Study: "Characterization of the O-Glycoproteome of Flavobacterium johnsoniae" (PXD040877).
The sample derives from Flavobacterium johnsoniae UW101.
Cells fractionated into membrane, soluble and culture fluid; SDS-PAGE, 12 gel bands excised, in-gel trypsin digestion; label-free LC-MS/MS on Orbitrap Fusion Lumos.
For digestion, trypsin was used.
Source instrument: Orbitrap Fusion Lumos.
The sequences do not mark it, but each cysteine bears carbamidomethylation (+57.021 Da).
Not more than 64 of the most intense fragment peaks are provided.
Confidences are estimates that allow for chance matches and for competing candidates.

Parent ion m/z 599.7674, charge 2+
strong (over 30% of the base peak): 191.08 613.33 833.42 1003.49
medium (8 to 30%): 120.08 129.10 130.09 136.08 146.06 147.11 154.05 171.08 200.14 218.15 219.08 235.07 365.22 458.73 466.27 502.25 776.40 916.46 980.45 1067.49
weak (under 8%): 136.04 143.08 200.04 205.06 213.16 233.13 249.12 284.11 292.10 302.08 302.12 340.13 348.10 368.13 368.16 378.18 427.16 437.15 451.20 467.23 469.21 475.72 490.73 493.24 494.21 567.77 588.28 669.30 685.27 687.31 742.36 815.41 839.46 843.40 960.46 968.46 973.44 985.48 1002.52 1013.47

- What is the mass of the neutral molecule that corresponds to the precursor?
  Taking the proton mass 1.00728 off the m/z and then multiplying by 2 gives 1197.520 Da.

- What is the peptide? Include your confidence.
  1. MSM(ox)GYFTFAK: near certain, 99%

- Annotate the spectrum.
  833.42: y7
1003.49: y9-CH4SO
613.33: y5
191.08: a2
1067.49: y9
466.27: y4
147.11: y1
365.22: y3
776.40: y6
916.46: y8-CH4SO
218.15: y2
458.73: y8-CH4SO++
980.45: y8
129.10: y1-H2O
120.08: imm(F)
219.08: b2
200.14: y2-H2O
136.08: imm(Y)
130.09: y1-NH3
235.07: internal SM(ox)
368.13: internal M(ox)GY
205.06: internal M(ox)G
292.10: internal SM(ox)G
348.10: b3-H2O
249.12: internal FT
490.73: y8++
567.77: precursor-CH4SO++
469.21: internal GYFT
368.16: internal GYF
467.23: internal FTFA
302.12: b3-CH4SO
815.41: y7-H2O

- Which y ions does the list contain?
  y1, y2, y3, y4, y5, y6, y7, y8 and y9.

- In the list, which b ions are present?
  b2.

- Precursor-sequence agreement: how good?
  The computed m/z is 599.7672; the error is therefore +0.3 ppm.

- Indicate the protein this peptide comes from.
  Hypothetical lipoprotein (Fjoh_3180, A5FF18), residues 229 to 238.